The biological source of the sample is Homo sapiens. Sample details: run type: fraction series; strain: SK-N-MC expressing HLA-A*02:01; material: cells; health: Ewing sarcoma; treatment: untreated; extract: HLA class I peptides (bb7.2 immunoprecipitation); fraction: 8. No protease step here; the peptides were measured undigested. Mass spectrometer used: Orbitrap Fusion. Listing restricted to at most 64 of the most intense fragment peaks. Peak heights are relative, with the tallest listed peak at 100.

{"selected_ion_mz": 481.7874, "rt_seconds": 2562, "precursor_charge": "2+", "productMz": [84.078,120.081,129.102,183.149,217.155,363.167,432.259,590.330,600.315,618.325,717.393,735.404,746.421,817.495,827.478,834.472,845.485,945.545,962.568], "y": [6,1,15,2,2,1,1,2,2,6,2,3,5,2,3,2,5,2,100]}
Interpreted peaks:
* 217.16 = y2
* 735.40 = y7
* 834.47 = y8
* 618.33 = b6
* 746.42 = b7
* 845.49 = b8
* 717.39 = y7-H2O
* 600.32 = b6-H2O
* 827.48 = b8-H2O
* 590.33 = a6
* 817.50 = a8
* 962.57 = parent
* 120.08 = Imm-F
Rank 1: KVADGFKVV
Match confidence: 99%
Modified residues: none
Formula: C45H75N11O12
Calculated monoisotopic mass: 961.5597 Da
Mass error: +0.6 ppm
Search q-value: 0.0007
From protein: GMP synthase [glutamine-hydrolyzing] (GMPS, P49915)
Position in protein: 159-167
Organism: Homo sapiens
Residues whose order the peaks leave open: A3-F6